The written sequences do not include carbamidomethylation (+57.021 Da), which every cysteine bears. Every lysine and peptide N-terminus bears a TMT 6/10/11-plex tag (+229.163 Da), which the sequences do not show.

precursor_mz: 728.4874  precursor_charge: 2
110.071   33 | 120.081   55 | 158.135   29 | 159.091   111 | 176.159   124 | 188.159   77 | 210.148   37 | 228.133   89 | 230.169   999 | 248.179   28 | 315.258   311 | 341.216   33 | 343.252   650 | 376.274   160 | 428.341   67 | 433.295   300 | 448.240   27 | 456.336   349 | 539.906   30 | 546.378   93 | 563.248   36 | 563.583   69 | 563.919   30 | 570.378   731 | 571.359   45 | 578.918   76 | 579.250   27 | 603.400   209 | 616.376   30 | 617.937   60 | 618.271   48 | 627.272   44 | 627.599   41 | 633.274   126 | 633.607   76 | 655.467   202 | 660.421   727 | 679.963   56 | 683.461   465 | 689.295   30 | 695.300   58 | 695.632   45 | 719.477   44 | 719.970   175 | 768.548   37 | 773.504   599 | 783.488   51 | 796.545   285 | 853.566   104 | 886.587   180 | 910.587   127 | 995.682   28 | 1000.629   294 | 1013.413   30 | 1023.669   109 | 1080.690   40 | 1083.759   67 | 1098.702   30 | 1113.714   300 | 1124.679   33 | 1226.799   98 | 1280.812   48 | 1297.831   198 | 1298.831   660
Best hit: LLNIIGGLGK
Match probability: 0.99
Alternative assignments: none close
Formula: C62[13C]8H124N14[15N]2O16; Calculated mass: 1454.9590 Da; Error: +0.8 ppm; Taxon: Nematostella vectensis; Observed mass: 1454.960 Da; Order not shown by the fragments: none
Fragment ions: whole tag = 230.169, b3 = 570.378, y5 = 660.421, b1 = 343.252, y6 = 773.504, b4 = 683.461, b2 = 456.336, a1 = 315.258, y2 = 433.295, y9 = 1113.714, y8 = 1000.629, b5 = 796.545, y4 = 603.400, a4 = 655.467, y7 = 886.587, p-NH3²⁺ = 719.970, y1 = 376.274, b7 = 910.587, b8 = 1023.669, b6 = 853.566, y3 = 546.378, internal LN = 228.133, a2 = 428.341, p-H2O²⁺ = 719.477, b9 = 1080.690, a5 = 768.548, internal LNI = 341.216, a8 = 995.682

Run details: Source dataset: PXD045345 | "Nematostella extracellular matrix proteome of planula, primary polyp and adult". organism=Nematostella vectensis. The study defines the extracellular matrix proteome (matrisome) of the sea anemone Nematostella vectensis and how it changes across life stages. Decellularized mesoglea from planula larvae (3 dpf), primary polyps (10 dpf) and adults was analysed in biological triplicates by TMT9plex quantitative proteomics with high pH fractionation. The sample: material: decellularized mesoglea (extracellular matrix). The digesting enzyme was trypsin. The experiment used Q Exactive as its mass spectrometer.